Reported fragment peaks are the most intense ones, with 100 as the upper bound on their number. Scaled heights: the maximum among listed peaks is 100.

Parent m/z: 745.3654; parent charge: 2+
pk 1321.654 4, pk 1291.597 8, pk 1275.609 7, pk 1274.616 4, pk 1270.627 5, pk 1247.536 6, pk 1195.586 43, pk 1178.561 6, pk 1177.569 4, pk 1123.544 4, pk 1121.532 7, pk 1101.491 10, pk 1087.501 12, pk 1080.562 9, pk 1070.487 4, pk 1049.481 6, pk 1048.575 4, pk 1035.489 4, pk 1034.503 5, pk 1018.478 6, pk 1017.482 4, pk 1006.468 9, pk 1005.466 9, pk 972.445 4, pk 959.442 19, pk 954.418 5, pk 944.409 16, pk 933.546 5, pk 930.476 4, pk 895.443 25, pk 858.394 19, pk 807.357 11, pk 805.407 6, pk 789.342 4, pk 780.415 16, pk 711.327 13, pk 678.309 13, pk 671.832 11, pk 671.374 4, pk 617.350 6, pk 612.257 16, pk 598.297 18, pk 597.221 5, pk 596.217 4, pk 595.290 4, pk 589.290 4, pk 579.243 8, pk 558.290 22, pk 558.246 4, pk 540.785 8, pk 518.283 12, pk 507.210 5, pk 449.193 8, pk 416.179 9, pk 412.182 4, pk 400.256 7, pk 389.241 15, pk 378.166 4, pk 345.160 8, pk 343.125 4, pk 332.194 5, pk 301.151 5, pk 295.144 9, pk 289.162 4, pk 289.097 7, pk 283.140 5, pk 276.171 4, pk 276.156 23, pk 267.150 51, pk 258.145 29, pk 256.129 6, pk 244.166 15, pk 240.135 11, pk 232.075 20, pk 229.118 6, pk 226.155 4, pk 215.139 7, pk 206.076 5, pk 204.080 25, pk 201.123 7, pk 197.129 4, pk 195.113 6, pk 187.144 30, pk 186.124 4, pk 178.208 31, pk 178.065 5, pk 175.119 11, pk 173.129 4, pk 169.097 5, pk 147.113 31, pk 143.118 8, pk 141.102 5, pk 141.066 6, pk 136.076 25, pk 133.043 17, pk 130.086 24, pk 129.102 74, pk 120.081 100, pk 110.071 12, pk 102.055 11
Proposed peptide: FFN(+0.98)GKDYVEIEK
Confidence: 0.99
Formula: C70H100N14O22
Bonds covered: 10 of 11
Peaks accounted for: 102.055 -> Imm-E, 120.081 -> Imm-F, 129.102 -> y1-H2O+, 130.086 -> y1-NH3+, 136.076 -> Imm-Y, 147.113 -> y1+, 186.124 -> GK internal, 201.123 -> VE-CO internal, 229.118 -> VE internal, 258.145 -> y2-H2O+, 267.150 -> a2+, 276.156 -> y2+, 295.144 -> b2+, 301.151 -> N(+0.98)GK internal, 378.166 -> DYV internal, 389.241 -> y3+, 416.179 -> N(+0.98)GKD internal, 507.210 -> DYVE internal, 518.283 -> y4+, 540.785 -> y9++, 589.290 -> y10-H2O++, 595.290 -> b5+, 598.297 -> y10++, 617.350 -> y5+, 671.832 -> y11++, 780.415 -> y6+, 895.443 -> y7+, 972.445 -> b8+, 1080.562 -> y9+, 1101.491 -> b9+, 1177.569 -> y10-H2O+, 1178.561 -> y10-NH3+, 1195.586 -> y10+

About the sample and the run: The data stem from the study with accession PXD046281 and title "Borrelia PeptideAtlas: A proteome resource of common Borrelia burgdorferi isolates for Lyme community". Derived from Borreliella burgdorferi. Sample conditions: run type: fraction series; strain: B31-5A4; extract: total proteome, high pH reversed-phase fractionation; fraction: fraction 11.